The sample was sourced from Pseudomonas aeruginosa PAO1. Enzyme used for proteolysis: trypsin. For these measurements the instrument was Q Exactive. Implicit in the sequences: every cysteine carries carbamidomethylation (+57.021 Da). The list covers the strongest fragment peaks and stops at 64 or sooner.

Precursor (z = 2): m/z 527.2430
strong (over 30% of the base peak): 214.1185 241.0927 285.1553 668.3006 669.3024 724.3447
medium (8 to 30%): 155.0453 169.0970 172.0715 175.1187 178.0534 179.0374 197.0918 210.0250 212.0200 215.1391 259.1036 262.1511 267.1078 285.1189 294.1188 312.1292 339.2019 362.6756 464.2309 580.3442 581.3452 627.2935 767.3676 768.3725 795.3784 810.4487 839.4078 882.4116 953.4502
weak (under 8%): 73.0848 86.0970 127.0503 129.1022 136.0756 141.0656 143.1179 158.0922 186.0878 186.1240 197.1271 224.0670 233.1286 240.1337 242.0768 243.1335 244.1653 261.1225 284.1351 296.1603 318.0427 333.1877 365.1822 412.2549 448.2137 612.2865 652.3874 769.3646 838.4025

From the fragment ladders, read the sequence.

Precursor (2+) at m/z 527.2430: neutral mass 1052.471 Da.

y series (read from the C-terminus; start 19.018, water plus a proton):
y1 175.1187: +156.1009 = R
y2 262.1511: +87.0324 = S
y3 333.1877: +71.0366 = A
y4 464.2309: +131.0432 = M
y5 627.2935: +163.0626 = Y
y6 724.3447: +97.0512 = P
y7 795.3784: +71.0337 = A
y8 882.4116: +87.0332 = S
How far from the last y ion to MH+? 171.07 = a mass that would fit G + N

The b ladder begins at 1.007 (a proton) and is read from the N-terminus:
b2 172.0715: +171.0642 = a mass that would fit G + N
b3 259.1036: +87.0321 = S

These steps get as far as (171.0642 Da)SAPYMASR, leaving the gaps open.

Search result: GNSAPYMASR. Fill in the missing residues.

GN accounts for the 171.0642 gap (calc. 171.064).
Total: 1052.471 Da calculated, 1052.471 Da from the precursor.

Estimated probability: 0.99
Fragment matches:
136.0756	imm(Y)
155.0453	b2-17
158.0922	y1-17
172.0715	b2
175.1187	y1
241.0927	b3-18
242.0768	b3-17
259.1036	b3
262.1511	y2
312.1292	b4-18
333.1877	y3
362.6756	y6(2+)
464.2309	y4
627.2935	y5
724.3447	y6
795.3784	y7
882.4116	y8